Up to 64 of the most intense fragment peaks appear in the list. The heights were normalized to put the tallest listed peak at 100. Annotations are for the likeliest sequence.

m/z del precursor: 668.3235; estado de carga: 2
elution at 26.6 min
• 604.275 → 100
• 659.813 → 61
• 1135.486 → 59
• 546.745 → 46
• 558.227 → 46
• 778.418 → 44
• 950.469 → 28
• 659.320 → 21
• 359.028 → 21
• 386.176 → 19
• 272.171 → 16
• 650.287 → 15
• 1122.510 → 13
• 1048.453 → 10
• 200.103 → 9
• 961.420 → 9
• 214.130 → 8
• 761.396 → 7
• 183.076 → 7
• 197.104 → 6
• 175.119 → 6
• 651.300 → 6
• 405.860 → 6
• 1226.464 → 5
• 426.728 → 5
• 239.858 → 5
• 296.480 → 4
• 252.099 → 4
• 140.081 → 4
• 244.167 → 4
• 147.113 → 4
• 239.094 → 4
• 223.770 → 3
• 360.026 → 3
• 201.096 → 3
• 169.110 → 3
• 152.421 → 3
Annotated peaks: 147.113 [y1], 244.167 [y2], 778.418 [y7], 950.469 [y9], 1122.510 [y11], 214.130 [b2], 386.176 [b4], 558.227 [b6], 546.745 [b11++], 761.396 [y7-NH3], 197.104 [b2-NH3], 659.320 [parent-H2O++], 659.813 [parent-NH3++]
Putative IDs:
  GRGDGDASYGRPK [90%]
Molecular formula: C54H86N20O20
Theoretical neutral mass: 1334.6327 Da
Backbone bonds with an ion: 5 of 12
Neutral mass: 1334.632 Da
Order taken from the database: G1-R2, G3-D4, G5-D6, A7-R11

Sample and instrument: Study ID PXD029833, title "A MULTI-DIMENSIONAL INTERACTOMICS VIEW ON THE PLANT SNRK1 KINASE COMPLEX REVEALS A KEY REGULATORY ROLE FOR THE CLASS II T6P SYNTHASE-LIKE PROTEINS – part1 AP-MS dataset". Taxon: Arabidopsis thaliana. The peptides result from digestion with trypsin.